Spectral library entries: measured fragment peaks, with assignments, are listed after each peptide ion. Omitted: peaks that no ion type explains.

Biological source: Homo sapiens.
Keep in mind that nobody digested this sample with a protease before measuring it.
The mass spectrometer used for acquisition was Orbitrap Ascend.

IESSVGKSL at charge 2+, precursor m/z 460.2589
<pre>
{132.1020, 41.93} y1
{201.1234, 5.03} y2-H2O
{215.1392, 100.00} a2
{219.1343, 9.32} y2
{243.1341, 65.29} b2
{285.1922, 9.37} int VGK
{312.1551, 5.84} b3-H2O
{330.1660, 9.39} b3
{331.1616, 5.13} int SSVG
{347.2292, 7.97} y3
{404.2501, 26.30} y4
{503.3195, 17.13} y5
{590.3505, 10.46} y6
{659.3743, 11.44} y7-H2O
{677.3846, 93.84} y7
{806.4293, 28.03} y8
</pre>
Probability correct: 99%

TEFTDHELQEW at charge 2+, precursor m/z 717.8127
<pre>
{110.0712, 6.67} H immonium
{120.0807, 28.04} F immonium
{159.0917, 32.09} W immonium
{203.1027, 59.04} a2
{205.0972, 50.51} y1
{231.0972, 39.65} b2
{240.0982, 5.64} int QE-H2O
{258.1085, 12.42} int QE
{316.1293, 79.49} y2-H2O
{334.1393, 6.94} y2
{354.1399, 7.34} int TDH
{444.1877, 14.94} y3-H2O
{508.2488, 6.73} int HELQ
{703.3081, 7.84} a6
{731.3004, 16.97} b6
{832.3486, 7.41} a7
{841.3815, 6.57} y6
{842.3340, 7.73} b7-H2O
{860.3436, 69.36} b7
{945.4307, 7.58} a8
{955.4120, 13.31} b8-H2O
{973.4275, 70.57} b8
{1057.4591, 10.66} y8
{1073.4966, 9.50} a9
{1083.4672, 10.41} b9-H2O
{1101.4856, 100.00} b9
{1186.5248, 8.96} y9-H2O
{1204.5253, 43.09} y9
{1213.5099, 12.67} b10-NH3
{1230.5265, 95.99} b10
</pre>
Probability correct: 99%

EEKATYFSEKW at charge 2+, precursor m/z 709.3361
<pre>
{120.0807, 100.00} F immonium
{136.0758, 69.02} Y immonium
{159.0919, 28.34} W immonium
{205.0976, 34.54} y1
{231.0979, 17.47} a2
{241.0817, 19.67} b2-H2O
{333.1925, 57.36} y2
{440.2155, 34.56} b4-H2O
{499.2200, 16.83} int TYFS
{549.2682, 40.79} y4
{580.2922, 35.49} y9^2
{644.8131, 19.67} y10^2
{696.3367, 35.30} y5
{704.3290, 21.91} b6-H2O
{851.3997, 17.66} b7-H2O
{859.4038, 33.11} y6
{960.4461, 61.85} y7
{1031.4849, 70.24} y8
{1067.4664, 35.38} b9-H2O
{1085.4772, 32.16} b9
{1159.5786, 28.73} y9
</pre>
Probability correct: 99%

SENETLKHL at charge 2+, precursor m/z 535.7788
<pre>
{110.0716, 3.28} H immonium
{132.1024, 2.25} y1
{189.0870, 11.65} a2
{217.0828, 7.06} b2
{269.1613, 7.10} y2
{397.2572, 3.58} y3
{427.7409, 7.42} y7^2
{492.2602, 2.11} y8^2
{611.3892, 6.76} y5
{740.4280, 3.90} y6
{854.4818, 15.82} y7
{1070.5470, 100.00} precursor
</pre>
Probability correct: 99%